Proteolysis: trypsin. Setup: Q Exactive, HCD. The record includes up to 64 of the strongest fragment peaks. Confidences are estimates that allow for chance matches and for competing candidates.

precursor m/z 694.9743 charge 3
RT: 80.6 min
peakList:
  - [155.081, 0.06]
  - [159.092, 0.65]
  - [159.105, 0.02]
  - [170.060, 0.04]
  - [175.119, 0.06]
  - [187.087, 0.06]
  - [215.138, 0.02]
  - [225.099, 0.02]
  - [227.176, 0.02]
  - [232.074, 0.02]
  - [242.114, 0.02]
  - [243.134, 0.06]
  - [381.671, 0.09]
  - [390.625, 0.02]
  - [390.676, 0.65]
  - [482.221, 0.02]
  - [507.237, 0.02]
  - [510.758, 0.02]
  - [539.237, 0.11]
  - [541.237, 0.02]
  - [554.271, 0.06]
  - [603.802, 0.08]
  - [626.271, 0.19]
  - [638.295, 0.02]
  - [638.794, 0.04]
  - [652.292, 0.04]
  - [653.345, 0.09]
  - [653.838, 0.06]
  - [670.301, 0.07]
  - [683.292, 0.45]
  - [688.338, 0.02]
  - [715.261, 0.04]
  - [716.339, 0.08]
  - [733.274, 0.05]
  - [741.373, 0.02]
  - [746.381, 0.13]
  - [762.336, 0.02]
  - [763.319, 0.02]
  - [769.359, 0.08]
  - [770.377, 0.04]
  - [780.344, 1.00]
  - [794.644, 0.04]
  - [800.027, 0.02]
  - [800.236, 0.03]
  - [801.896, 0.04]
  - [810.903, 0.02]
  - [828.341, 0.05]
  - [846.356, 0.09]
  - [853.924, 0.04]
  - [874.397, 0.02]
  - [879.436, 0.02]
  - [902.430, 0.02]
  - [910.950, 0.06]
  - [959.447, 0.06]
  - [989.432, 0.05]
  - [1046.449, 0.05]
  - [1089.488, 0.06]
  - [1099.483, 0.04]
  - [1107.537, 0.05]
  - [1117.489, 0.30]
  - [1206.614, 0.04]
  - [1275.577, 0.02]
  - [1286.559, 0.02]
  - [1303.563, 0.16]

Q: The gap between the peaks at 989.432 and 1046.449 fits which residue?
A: The gap is 57.017, which matches glycine (G), residue mass 57.021.

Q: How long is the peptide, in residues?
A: Length: 20 residues.

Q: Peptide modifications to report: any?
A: Yes, modified as follows: deamidation on N10 and carbamidomethylation on C19.

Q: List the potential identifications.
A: GSGYTLHGTN(deam)GAWPGSGFC(cam)R
Reliability: almost certain, 98%

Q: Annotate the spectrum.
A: 155.081 -> int. PG; 159.092 -> imm(W); 175.119 -> y1; 215.138 -> int. TL; 242.114 -> int. PGS; 381.671 -> y7-H2O++; 390.676 -> y7++; 482.221 -> y3; 539.237 -> y4; 626.271 -> y5; 652.292 -> b13++; 683.292 -> y6; 688.338 -> a7; 716.339 -> b7; 762.336 -> y7-H2O; 763.319 -> y7-NH3; 780.344 -> y7; 874.397 -> b9; 989.432 -> b10; 1046.449 -> b11; 1089.488 -> a12; 1099.483 -> b12-H2O; 1117.489 -> b12; 1275.577 -> a13; 1286.559 -> b13-NH3; 1303.563 -> b13

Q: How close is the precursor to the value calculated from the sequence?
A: Calc. m/z 694.9744, error -0.1 ppm.

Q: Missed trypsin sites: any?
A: None present.